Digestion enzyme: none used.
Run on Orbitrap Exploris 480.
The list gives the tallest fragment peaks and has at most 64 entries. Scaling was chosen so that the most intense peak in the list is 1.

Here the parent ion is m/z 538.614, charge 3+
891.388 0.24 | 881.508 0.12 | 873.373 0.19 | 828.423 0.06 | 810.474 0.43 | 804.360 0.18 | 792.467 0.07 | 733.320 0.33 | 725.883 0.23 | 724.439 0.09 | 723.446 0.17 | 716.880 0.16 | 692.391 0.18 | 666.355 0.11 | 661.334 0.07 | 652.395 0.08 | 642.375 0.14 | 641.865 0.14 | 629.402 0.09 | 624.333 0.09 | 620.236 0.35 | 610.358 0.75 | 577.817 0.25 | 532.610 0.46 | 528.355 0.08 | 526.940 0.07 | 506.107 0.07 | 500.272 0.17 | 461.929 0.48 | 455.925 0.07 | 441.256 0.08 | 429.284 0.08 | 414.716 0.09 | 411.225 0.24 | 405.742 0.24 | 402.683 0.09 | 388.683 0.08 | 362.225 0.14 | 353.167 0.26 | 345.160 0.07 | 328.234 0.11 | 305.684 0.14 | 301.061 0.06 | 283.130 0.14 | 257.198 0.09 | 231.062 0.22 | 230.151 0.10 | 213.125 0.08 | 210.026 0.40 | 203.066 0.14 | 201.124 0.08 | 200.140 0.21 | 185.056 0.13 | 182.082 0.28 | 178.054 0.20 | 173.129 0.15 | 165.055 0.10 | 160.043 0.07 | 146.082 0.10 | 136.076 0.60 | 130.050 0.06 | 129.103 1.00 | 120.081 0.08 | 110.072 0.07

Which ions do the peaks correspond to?
y1	182.082
y2	283.130
y3	411.225
y5	610.358
y5^2+	305.684
y6	723.446
y6^2+	362.225
y7	810.474
y7^2+	405.742
y8	881.508
y8^2+	441.256
y10^2+	577.817
y11^2+	641.865
y12^2+	692.391
y12^3+	461.929
y13^3+	500.272
b2	231.062
b5	620.236
b6	733.320
b7	804.360
b7^2+	402.683
b8	891.388
b12^2+	666.355
b13^2+	716.880
y7-18	792.467
b8-18	873.373
a2	203.066
precursor-18^3+	532.610
internal SI-28	173.129
internal AK	200.140
internal SI	201.124
internal TK	230.151
internal KK	257.198
internal AKK	328.234
internal C[+57.0215]LA	345.160
internal AKKT	429.284
imm Y	136.076

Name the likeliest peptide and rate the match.
DDTKC[+57.0215]LASIAKKTY (0.99)